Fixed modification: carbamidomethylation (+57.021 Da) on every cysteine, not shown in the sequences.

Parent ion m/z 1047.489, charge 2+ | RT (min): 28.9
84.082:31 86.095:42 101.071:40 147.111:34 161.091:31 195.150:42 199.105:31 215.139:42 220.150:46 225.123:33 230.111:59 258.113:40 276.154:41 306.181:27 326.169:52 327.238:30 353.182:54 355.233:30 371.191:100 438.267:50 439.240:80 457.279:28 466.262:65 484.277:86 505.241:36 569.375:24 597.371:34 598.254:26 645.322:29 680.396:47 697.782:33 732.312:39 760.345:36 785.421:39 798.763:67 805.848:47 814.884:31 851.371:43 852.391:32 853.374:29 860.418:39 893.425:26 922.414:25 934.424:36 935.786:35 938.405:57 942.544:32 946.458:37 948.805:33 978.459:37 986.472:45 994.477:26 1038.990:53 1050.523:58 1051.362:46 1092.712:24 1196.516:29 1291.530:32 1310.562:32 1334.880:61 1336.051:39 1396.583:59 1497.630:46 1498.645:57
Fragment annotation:
147.11  y1
276.15  y2
851.37  y7
938.41  y8
598.25  y10++
1396.58  y12
1497.63  y13
805.85  y14++
371.19  b4
484.28  b5
597.37  b6
1291.53  y11-H2O
225.12  b2-H2O
353.18  b4-H2O
466.26  b5-H2O
680.40  b7-H2O
215.14  a2
1038.99  parent-NH3++
355.23  IAGL internal
86.10  imm(L/I)
101.07  imm(Q)
1498.65  y13 isotope
Top candidate: EIAGLITSNQESPDEAYEK (high, 99%)
Matched intensity: 40% | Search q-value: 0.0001 | From protein: NAD(P)H-dependent oxidoreductase (HU747_04155, A0ABR6V2Z2) | Taxon: Pseudomonas taiwanensis | Order taken from the database: E1-G4, S8-N9, Q10-E11, P13-Y17

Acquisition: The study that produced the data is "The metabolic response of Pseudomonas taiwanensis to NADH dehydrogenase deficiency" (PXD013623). The sample analysed here came from Pseudomonas taiwanensis. Cells sampled at OD600 0.5, 2.5 and after glucose depletion; proteins extracted from biomass and prepared for shotgun proteomics by a published protocol; LC-MS on an Agilent 6550 iFunnel Q-TOF. For digestion, trypsin was used. Spectra from 6550 iFunnel Q-TOF LC/MS.